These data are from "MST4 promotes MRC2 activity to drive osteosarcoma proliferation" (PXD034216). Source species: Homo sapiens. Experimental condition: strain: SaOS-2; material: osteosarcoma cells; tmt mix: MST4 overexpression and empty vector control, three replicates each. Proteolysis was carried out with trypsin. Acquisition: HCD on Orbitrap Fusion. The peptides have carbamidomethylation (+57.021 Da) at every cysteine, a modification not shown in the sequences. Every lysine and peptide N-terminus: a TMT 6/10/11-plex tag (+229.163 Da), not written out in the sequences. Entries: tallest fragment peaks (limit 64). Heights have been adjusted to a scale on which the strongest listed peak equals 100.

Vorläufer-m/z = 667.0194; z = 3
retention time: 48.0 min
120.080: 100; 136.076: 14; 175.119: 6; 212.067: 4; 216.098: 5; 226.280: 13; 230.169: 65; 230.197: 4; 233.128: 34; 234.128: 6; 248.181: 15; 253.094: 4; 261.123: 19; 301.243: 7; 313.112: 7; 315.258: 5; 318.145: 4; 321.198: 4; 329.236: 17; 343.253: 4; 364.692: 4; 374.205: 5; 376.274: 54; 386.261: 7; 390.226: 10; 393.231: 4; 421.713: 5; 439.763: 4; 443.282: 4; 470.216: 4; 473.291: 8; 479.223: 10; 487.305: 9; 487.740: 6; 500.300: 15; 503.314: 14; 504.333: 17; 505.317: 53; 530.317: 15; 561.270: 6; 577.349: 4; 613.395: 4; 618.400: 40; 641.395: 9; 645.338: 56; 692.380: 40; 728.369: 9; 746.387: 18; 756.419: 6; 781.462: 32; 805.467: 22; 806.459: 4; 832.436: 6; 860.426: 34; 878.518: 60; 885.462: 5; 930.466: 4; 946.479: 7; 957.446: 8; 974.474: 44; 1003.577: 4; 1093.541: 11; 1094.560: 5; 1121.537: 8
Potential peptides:
1) VGSGDTNNFPYLEK | 99%
Molecular formula: C84[13C]8H141N19[15N]2O28 | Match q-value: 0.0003 | Measured neutral mass: 1998.036 Da | Residues the ladder does not order: none
Peak labels: imm. F 120.080; whole tag 230.169; y(5)+ 878.518; b(5)+ 645.338; y(1)+ 376.274; y(2)+ 505.317; b(8)+ 974.474; y(3)+ 618.400; internal PY-CO 233.128; b(7)+ 860.426; y(4)+ 781.462; internal PY 261.123; b(6)+ 746.387; b(1)+ 329.236; b(4)+ 530.317; imm. Y 136.076; a(9)+ 1093.541; y(2)-H2O+ 487.305; b(6)-H2O+ 728.369; b(3)+ 473.291; b(9)+ 1121.537; b(8)-NH3+ 957.446; b(2)+ 386.261; a(8)+ 946.479; a(1)+ 301.243; a(7)+ 832.436; internal TN 216.098; internal PYL 374.205; y(5)++ 439.763